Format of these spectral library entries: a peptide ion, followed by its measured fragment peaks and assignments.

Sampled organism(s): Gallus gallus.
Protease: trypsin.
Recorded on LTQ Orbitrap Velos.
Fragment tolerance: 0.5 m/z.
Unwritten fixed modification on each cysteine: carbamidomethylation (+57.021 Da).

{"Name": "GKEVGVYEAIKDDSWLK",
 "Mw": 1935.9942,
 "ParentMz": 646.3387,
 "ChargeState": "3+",
 "msms": [[297.3, 3, "b3-H2O"], [315.4, 4, "b3"], [414.4, 4, "b4"], [446.4, 3, "y3"], [516.0, 2], [533.3, 10, "y4"], [538.4, 7, "y9++"], [547.4, 2], [570.5, 3, "b6"], [593.0, 2], [600.3, 3], [602.5, 3], [603.7, 3], [611.7, 6], [613.9, 3], [614.7, 3], [615.6, 4], [616.5, 14], [617.6, 4], [619.7, 4], [621.2, 9], [648.4, 2, "y5"], [676.6, 3], [677.6, 3], [683.5, 3], [684.6, 15, "y11++"], [685.4, 3], [689.5, 3], [703.1, 6, "b13++"], [710.8, 3], [722.8, 5], [728.8, 3], [731.7, 3], [733.8, 7], [734.6, 3], [746.6, 2, "b14++"], [747.8, 3], [761.6, 3], [762.7, 70, "y13++"], [763.5, 20], [764.5, 6], [772.6, 2], [802.9, 3], [804.8, 3], [812.2, 76, "y14++"], [812.9, 6], [839.8, 4], [852.4, 4], [855.6, 3], [858.7, 4], [862.6, 3, "b8"], [867.7, 23, "y15-H2O++"], [873.5, 2, "y7-H2O"], [876.7, 100, "y15++"], [877.5, 12], [878.4, 2], [891.6, 11, "y7"], [892.6, 5, "y7 13C"], [896.3, 5], [1004.7, 4, "y8"], [1046.6, 4, "b10"], [1075.8, 3, "y9"], [1204.6, 4, "y10"], [1219.8, 2]]}
Chance of being right: 0.99